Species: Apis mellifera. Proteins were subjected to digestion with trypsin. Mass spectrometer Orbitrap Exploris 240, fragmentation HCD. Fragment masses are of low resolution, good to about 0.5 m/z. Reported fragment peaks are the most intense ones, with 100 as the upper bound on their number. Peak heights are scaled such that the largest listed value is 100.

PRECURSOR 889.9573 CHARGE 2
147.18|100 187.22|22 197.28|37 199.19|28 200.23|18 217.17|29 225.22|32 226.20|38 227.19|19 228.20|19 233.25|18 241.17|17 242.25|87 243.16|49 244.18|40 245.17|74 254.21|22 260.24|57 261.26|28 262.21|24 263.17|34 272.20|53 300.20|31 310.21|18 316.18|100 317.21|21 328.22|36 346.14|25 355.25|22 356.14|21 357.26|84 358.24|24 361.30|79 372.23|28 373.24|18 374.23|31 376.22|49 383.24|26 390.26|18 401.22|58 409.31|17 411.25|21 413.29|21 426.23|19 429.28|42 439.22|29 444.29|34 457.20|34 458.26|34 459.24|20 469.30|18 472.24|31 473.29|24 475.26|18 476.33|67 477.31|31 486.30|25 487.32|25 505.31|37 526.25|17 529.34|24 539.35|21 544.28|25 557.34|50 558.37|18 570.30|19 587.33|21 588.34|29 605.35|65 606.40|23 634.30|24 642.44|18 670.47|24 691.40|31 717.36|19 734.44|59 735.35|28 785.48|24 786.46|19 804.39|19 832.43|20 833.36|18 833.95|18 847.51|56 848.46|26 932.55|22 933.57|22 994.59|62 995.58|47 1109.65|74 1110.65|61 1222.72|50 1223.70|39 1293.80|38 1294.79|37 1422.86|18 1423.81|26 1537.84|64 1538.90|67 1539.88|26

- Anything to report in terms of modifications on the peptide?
  No, none.

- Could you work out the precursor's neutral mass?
  Result 1777.900 Da; calc: (m/z − 1.00728) × 2.

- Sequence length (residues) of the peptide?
  Residue count: 15.

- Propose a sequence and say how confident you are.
  LKDEALDFLEEDTIK
Probability: 99%

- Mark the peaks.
  y1	147.18
y2	260.24
y3	361.30
y4	476.33
y5	605.35
y6	734.44
y7	847.51
y8	994.59
y9	1109.65
y10	1222.72
y11	1293.80
y12	1422.86
y13	1537.84
b2	242.25
b3	357.26
b4	486.30
b5	557.34
b6	670.47
b7	785.48
b8	932.55
y5-18	587.33
y5-17	588.34
y6-17	717.36
b2-17	225.22
b4-17	469.30
b5-18	539.35
a5	529.34
a6	642.44
b3 iso1	358.24
b5 iso1	558.37
y5 iso1	606.40
y6 iso1	735.35
y7 iso1	848.46
y8 iso1	995.58
y9 iso1	1110.65
y10 iso1	1223.70
y11 iso1	1294.79
y13 iso1	1538.90

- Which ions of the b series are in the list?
  b2, b3, b4, b5, b6, b7 and b8.

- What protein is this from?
  Heat shock protein 83 (412150, A0A7M7R608), residues 250 to 264.

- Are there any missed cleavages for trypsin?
  1 skipped, after K2.